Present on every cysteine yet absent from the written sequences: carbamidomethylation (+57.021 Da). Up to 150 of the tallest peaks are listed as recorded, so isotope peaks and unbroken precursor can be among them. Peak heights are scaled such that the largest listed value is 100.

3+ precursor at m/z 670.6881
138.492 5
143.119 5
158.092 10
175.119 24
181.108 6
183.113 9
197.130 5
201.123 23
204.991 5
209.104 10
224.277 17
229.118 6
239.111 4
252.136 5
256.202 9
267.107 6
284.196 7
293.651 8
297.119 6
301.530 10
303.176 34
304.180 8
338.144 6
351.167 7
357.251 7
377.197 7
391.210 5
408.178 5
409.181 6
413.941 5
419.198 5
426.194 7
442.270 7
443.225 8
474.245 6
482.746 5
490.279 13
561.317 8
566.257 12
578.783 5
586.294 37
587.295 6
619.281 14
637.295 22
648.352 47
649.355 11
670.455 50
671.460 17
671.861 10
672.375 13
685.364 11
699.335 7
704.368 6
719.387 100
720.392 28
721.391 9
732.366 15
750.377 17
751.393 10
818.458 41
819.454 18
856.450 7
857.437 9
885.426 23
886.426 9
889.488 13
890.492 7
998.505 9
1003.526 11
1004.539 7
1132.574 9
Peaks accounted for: 175.119 -> y1, 377.197 -> y3, 490.279 -> y4, 561.317 -> y5, 648.352 -> y6, 719.387 -> y7, 818.458 -> y8, 889.488 -> y9, 1003.526 -> y10, 1132.574 -> y11, 229.118 -> b2, 566.257 -> b5, 637.295 -> b6, 750.377 -> b7, 158.092 -> y1-NH3, 419.198 -> b4-H2O, 619.281 -> b6-H2O, 732.366 -> b7-H2O, 201.123 -> a2, 181.108 -> AH-CO internal, 209.104 -> AH internal, 267.107 -> HE internal, 338.144 -> AHE internal, 409.181 -> AHEA internal, 443.225 -> KENA internal, 649.355 -> y6 isotope, 720.392 -> y7 isotope, 721.391 -> y7 2nd isotope, 890.492 -> y9 isotope
Likeliest peptide: EVAHEAIKENAVASALAMR
Conf.: near certain, 99%
Next best: nothing close
Modifications: none; Elemental formula: C85H144N26O28S; Calculated monoisotopic mass: 2009.0364 Da; Error: +3.0 ppm; Organism: Streptomyces peucetius
Probable second peptide in the scan: LDRAENWITTQVPADQR (3+, m/z 671.68): 303.176 -> y2, 586.294 -> y5, 685.364 -> y6, 885.426 -> b7, 998.505 -> b8

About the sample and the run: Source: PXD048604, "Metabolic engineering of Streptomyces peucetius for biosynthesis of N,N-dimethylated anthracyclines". Sample source (organism): Streptomyces peucetius subsp. caesius. The peptides result from digestion with trypsin. These are HCD spectra acquired on Q Exactive HF.